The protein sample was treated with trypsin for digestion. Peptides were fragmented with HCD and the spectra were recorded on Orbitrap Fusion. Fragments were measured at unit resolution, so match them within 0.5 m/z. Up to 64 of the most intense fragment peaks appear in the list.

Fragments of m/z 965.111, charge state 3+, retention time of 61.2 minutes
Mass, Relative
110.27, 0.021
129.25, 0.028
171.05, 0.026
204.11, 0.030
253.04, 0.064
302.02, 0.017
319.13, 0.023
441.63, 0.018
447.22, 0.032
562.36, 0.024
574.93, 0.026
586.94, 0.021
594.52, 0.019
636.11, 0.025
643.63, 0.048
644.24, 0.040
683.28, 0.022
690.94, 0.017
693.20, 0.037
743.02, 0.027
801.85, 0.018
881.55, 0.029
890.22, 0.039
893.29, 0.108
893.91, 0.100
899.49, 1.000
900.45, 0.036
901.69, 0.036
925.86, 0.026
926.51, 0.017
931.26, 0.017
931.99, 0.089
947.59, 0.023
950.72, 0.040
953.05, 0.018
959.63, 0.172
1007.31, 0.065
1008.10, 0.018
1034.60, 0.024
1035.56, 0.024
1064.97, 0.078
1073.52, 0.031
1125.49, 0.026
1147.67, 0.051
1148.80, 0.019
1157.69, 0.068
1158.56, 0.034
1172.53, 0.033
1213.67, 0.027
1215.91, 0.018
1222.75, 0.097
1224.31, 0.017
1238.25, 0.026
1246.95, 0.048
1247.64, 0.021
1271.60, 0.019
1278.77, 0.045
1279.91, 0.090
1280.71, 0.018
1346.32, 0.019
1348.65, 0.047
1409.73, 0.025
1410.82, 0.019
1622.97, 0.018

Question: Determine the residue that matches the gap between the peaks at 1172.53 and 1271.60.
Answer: Observed difference: 99.07. Matching residue: valine (V). Residue mass: 99.07.

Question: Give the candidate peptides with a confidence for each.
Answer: TPHDEWDYAGVNVMMLSEQKDKDGK [near certain, 99%]

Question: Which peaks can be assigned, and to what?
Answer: H immonium at 110.27 | y1-18 at 129.25 | a2 at 171.05 | y2 at 204.11 | y3 at 319.13 | y4 at 447.22 | b10(2+) at 586.94 | b12(2+) at 693.20 | b13(2+) at 743.02 | y16(2+) at 890.22 | y23-18(3+) at 893.29 | y23(3+) at 899.49 | y8 at 947.59 | y18(2+) at 1007.31 | y9 at 1034.60 | y10 at 1147.67 | y10 iso1 at 1148.80 | b10 at 1172.53 | b11 at 1271.60 | y11 at 1278.77 | y22(2+) at 1279.91 | y12 at 1409.73 | y12 iso1 at 1410.82 | y14 at 1622.97

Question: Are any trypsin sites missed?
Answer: Count: 2. Location: after K20 and K22.

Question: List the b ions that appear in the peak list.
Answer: b10, b11, b12 and b13.

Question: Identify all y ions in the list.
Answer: y2, y3, y4, y8, y9, y10, y11, y12, y14, y16, y18, y22 and y23.

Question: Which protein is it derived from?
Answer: Methanol dehydrogenase, alpha subunit (mxaF, A0A1P8QPB7), residues 324 to 348 (other genes whose proteins hold it: 1).